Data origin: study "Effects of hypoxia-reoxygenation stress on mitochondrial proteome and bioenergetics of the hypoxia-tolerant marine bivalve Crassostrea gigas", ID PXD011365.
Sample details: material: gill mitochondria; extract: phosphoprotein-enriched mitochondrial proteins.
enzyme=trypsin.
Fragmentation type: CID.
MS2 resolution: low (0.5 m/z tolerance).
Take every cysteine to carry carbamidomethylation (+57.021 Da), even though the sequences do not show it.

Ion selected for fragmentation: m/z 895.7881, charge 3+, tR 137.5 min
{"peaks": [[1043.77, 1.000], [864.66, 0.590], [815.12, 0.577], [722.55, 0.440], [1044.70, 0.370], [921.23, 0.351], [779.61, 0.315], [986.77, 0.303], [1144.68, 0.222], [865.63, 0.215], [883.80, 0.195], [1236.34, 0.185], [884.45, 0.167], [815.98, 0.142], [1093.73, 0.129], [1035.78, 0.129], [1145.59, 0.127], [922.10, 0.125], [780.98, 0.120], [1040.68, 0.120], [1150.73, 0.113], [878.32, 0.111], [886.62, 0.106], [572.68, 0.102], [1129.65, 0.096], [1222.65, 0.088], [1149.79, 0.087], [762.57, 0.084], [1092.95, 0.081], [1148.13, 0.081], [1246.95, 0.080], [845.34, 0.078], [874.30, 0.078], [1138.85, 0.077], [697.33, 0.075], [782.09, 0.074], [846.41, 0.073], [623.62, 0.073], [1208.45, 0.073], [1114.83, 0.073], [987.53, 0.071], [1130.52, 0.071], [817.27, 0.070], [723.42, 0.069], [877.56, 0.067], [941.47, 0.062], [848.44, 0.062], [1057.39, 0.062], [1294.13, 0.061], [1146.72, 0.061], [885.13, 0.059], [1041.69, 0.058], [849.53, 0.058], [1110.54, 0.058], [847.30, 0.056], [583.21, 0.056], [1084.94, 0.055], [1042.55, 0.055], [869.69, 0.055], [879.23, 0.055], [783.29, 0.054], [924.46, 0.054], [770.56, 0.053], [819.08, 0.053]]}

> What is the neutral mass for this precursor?
2684.342 Da, obtained as 3 × (m/z − 1.00728).

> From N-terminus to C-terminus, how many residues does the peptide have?
24 amino acid residues.

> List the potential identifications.
VDGDNVNMLVANPTTPAQYFHLLR
Match confidence: 0.99
Other contenders: none found

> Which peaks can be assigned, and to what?
848.44 y6 | 1144.68 y9 | 722.55 y12(2+) | 779.61 y13(2+) | 815.12 y14(2+) | 864.66 y15(2+) | 921.23 y16(2+) | 986.77 y17(2+) | 1043.77 y18(2+) | 1092.95 y19(2+) | 1236.34 y22(2+) | 845.34 b8 | 1057.39 b10 | 583.21 b6-NH3 | 697.33 b7-NH3 | 941.47 b9-NH3 | 1110.54 b11-H2O | 762.57 b15-H2O(2+) | 1145.59 y9 iso1

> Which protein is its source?
Transketolase-like pyrimidine-binding domain-containing protein (A0A8W8IA51), residues 725 to 748 (not unique: other genes encoding it, 1).

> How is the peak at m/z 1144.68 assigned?
The peak at m/z 1144.68 comes from y9, that is, the last 9 residues (PAQYFHLLR), charge 1+.